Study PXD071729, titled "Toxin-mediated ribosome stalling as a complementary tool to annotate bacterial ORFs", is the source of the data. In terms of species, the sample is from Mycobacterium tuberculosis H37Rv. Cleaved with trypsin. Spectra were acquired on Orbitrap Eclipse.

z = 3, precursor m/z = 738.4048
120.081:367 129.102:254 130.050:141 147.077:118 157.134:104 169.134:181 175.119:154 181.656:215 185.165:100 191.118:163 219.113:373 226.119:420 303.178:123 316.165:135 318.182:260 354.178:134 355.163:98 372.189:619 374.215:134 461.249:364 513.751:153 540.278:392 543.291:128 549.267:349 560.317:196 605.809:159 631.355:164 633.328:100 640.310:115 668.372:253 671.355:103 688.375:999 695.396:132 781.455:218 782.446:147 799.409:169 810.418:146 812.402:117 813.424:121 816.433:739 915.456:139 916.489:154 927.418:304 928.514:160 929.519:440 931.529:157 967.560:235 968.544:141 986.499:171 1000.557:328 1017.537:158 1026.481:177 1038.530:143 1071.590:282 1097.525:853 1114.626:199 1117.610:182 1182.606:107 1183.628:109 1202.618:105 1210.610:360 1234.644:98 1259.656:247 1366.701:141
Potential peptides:
1. FAVLSDPQGAIFSVLKPAPQQ	0.99
PTMs: none | Elemental formula: C103H161N25O29 | Calculated monoisotopic mass: 2212.1892 Da | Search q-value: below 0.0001 | Order taken from the database: F1-A2, L4-D6, P7-G9, S13-V14, P17-A18, P19-Q20
Peak labels: 147.077 (y1), 372.189 (y3), 540.278 (y5), 668.372 (y6), 781.455 (y7), 967.560 (y9), 1114.626 (y10), 219.113 (b2), 318.182 (b3), 633.328 (b6), 915.456 (b9), 986.499 (b10), 130.050 (y1-17), 354.178 (y3-18), 355.163 (y3-17), 191.118 (a2), 120.081 (Imm-F)
Probable co-eluting peptide: TADVRPGDDVAIVGLGGVGMAALQGAVSAGAR (4+, m/z 738.64): 175.119 (y1), 303.178 (y3), 374.215 (y4), 461.249 (y5), 543.291 (b5), 560.317 (y6), 631.355 (y7), 688.375 (y8), 816.433 (y9), 927.418 (b9), 929.519 (y10), 1000.557 (y11), 1026.481 (b10), 1071.590 (y12), 1097.525 (b11), 1210.610 (b12), 1259.656 (y14), 1366.701 (b14)